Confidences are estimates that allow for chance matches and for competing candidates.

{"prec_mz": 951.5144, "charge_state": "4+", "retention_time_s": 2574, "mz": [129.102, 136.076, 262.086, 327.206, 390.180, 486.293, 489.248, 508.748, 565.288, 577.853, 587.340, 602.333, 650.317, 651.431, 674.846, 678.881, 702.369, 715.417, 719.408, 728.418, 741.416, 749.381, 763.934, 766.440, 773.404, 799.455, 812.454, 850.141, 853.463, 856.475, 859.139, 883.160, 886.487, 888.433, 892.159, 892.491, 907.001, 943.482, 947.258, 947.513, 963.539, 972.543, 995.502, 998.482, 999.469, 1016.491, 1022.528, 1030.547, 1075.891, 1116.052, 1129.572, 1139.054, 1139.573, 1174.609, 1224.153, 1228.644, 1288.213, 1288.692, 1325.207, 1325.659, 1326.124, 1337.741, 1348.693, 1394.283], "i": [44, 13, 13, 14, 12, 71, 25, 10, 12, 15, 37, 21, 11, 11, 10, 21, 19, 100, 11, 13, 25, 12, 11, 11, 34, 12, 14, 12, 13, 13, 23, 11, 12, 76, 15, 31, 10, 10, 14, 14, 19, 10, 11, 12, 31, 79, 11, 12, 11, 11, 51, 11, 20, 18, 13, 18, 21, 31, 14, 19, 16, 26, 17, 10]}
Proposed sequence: M(+15.99)NKVLIPTKLSDVAANTLKTAGYEVIQDADTPLEK
Chance of being right: 99%
Mods: oxidation on M1
Molecular formula: C167H280N42O56S
Calculated mass: 3802.0074 Da
Error: +5.5 ppm
Share of listed intensity explained: 74%
Backbone bonds with an ion: 21 of 34
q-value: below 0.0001
Protein match: D-3-phosphoglycerate dehydrogenase (Amuc_0705, B2UQ07)
Protein positions: 1-35
Protein's organism: Akkermansia muciniphila
Precursor neutral mass: 3802.028 Da
Residues the ladder does not order: M1-N2, P7-L10, S11-D12, K19-E24, P32-K35
Interpreted peaks:
m/z 129.102: y1-H2O
m/z 136.076: immonium Y
m/z 262.086: b2
m/z 327.206: int PTK
m/z 390.180: b3
m/z 486.293: y4
m/z 489.248: b4
m/z 508.748: y9^2+
m/z 565.288: y10^2+
m/z 577.853: b10^2+
m/z 587.340: y5
m/z 602.333: b5
m/z 678.881: b12^2+
m/z 702.369: y6
m/z 715.417: b6
m/z 719.408: b13-H2O^2+
m/z 728.418: b13^2+
m/z 763.934: b14^2+
m/z 773.404: y7
m/z 799.455: b15^2+
m/z 856.475: b16^2+
m/z 859.139: b24^3+
m/z 888.433: y8
m/z 892.159: b25^3+
m/z 892.491: b25^3+ isotope
m/z 907.001: b17^2+
m/z 947.258: precursor-NH3^4+
m/z 947.513: precursor-NH3^4+ isotope
m/z 963.539: b18^2+
m/z 972.543: b27^3+
m/z 998.482: y9-H2O
m/z 999.469: y9-NH3
m/z 1016.491: y9
m/z 1129.572: y10
m/z 1174.609: y22^2+
m/z 1224.153: y23^2+
m/z 1228.644: y11
m/z 1337.741: b25^2+
m/z 1394.283: b26^2+

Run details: Species sampled: Akkermansia muciniphila ATCC BAA-835. Recorded for this sample: strain: MucT (ATCC BAA-835); material: cells; medium: basal medium; treatment: vehicle control; time: 12 h. Digestion: trypsin. These are HCD spectra acquired on Orbitrap Exploris 480.